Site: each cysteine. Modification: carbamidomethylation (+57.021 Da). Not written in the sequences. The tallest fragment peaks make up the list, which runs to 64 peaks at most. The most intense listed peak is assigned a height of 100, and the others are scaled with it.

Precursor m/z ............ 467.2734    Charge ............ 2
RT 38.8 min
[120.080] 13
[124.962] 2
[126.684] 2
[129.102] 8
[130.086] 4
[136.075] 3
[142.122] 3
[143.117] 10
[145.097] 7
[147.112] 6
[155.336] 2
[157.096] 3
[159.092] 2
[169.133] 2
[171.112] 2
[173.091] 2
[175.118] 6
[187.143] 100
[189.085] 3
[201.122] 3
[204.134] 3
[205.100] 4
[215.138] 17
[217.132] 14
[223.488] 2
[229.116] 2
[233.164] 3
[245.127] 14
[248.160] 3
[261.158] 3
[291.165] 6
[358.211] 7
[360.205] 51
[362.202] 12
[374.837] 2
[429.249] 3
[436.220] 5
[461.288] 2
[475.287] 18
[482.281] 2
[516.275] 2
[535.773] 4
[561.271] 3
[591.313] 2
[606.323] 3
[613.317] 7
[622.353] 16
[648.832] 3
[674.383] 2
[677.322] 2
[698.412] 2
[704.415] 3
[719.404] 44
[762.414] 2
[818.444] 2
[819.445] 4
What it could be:
- TIPFIASGK - firm
Chemical formula: C44H72N10O12
Precursor error: -0.9 ppm
Bond coverage: 7 of 8
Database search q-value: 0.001
Protein match: RING-type domain-containing protein (CELE_F30F8.1, Q93649)
Precursor neutral mass: 932.532 Da
Stretches of unproven order: T1-I2
Peak annotations:
120.080,imm. F
129.102,y1-H2O
130.086,y1-NH3
147.112,y1
173.091,y4-NH3²⁺
187.143,a2
204.134,y2
215.138,b2
217.132,internal-PF-CO
233.164,internal-FI-CO
245.127,internal-PF
261.158,internal-FI
291.165,y3
358.211,internal-IPF
360.205,y7²⁺
362.202,y4
429.249,internal-PFIA
475.287,y5
622.353,y6
719.404,y7

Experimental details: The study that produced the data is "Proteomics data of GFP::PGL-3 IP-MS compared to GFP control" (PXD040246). The specimen is from Caenorhabditis elegans. Sample details: material: embryos; treatment: heat stress (26 °C); extract: GFP-Trap immunoprecipitation. Proteins were cut into peptides with trypsin. Spectra were recorded on Orbitrap Exploris 480 using HCD fragmentation.